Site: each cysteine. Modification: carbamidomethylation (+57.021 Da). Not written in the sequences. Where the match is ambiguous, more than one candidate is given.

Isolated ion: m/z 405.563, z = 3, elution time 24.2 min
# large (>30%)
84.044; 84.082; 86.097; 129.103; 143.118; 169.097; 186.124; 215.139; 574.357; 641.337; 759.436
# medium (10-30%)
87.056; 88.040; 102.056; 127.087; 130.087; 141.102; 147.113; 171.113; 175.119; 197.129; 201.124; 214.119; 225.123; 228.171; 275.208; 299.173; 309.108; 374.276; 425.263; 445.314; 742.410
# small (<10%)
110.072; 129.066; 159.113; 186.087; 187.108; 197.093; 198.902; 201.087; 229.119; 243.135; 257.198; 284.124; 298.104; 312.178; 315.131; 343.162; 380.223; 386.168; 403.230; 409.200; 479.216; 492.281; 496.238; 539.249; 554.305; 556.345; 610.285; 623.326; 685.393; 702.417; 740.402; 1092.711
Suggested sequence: NVELGQEAVKK - 99%
PTMs: none
Explained intensity: 70%
Protein match: carbonyl reductase (NADPH) (G4VQT7)
Protein positions: 39-49
Peak labels: {"Imm-E-H2O": 84.044, "Imm-K-NH3": 84.082, "Imm-L/I": 86.097, "a1": 87.056, "Imm-E": 102.056, "y1-H2O": 129.103, "y1-NH3": 130.087, "internal LG-CO": 143.118, "y1": 147.113, "internal LG": 171.113, "internal GQ": 186.087, "a2": 186.124, "b2-NH3": 197.093, "internal EA": 201.087, "internal VE-CO": 201.124, "b2": 214.119, "internal EL-CO": 215.139, "internal EL-H2O": 225.123, "internal VK": 228.171, "internal VE": 229.119, "internal EL": 243.135, "y2-H2O": 257.198, "y2": 275.208, "internal LGQ": 299.173, "internal GQE": 315.131, "b3": 343.162, "y3": 374.276, "y7++": 380.223, "internal GQEA": 386.168, "y4": 445.314, "y9-H2O++": 492.281, "b5-NH3": 496.238, "y5-H2O": 556.345, "y5": 574.357, "y6-NH3": 685.393, "y6": 702.417, "y7-NH3": 742.410, "y7": 759.436}

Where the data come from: The sample under study is from Schistosoma mansoni. Digestion was done with trypsin.